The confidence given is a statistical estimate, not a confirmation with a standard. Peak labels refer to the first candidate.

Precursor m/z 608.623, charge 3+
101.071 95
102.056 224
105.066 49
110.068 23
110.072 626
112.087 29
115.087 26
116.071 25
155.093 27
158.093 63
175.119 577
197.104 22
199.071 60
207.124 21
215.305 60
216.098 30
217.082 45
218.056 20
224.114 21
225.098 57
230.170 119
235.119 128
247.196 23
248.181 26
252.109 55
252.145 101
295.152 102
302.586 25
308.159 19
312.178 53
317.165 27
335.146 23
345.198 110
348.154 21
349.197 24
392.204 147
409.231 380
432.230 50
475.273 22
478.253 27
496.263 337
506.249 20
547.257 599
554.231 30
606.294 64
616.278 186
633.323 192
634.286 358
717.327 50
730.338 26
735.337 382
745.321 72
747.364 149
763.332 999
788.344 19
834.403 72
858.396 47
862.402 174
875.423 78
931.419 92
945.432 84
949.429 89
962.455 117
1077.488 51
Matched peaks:
  763.332 b5
  110.072 immonium H
  547.257 b3
  175.119 y1
  735.337 a5
  409.231 y3
  634.286 b4
  496.263 y4
  102.056 immonium E
  633.323 y5
  616.278 b4-H2O
  862.402 b6
  747.364 y6
  392.204 y3-NH3
  235.119 int PH
  230.170 cleaved tag
  962.455 y8
  345.198 b1
  295.152 y2-NH3
  101.071 immonium Q
  931.419 b7-H2O
  949.429 b7
  945.432 y8-NH3
  875.423 y7
  745.321 b5-H2O
  834.403 a6
  606.294 a4
  158.093 y1-NH3
  199.071 int SE-H2O
  225.098 int HS
  252.109 int NH
  312.178 y2
  1077.488 b8
  432.230 b2
  858.396 y7-NH3
  217.082 int SE
  216.098 int SQ
  112.087 immonium R-NH3
  478.253 y4-H2O
  317.165 y5++
  730.338 y6-NH3
  197.104 int HS-CO
  207.124 int PH-CO
  224.114 int NH-CO
  308.159 y5-H2O++
Suggested sequence: (+229.16)-DSDSEVSQNHSPHR, near certain, 99%
Molecular formula: C70[13C]4H115N24[15N]O29; Cleavages seen: 13 of 13; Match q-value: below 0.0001; Protein match: Tyrosine-protein phosphatase non-receptor type 3 (Ptpn3, A2ALK8); Taxon: Mus musculus; Observed mass: 1822.847 Da

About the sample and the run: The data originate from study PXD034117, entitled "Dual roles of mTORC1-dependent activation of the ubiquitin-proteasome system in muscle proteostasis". Biological source: Mus musculus. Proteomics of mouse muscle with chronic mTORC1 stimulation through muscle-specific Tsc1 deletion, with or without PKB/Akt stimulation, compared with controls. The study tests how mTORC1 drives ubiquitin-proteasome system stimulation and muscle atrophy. Experimental condition: material: skeletal muscle. Protease for the digest: trypsin. Spectra were acquired on Q Exactive HF.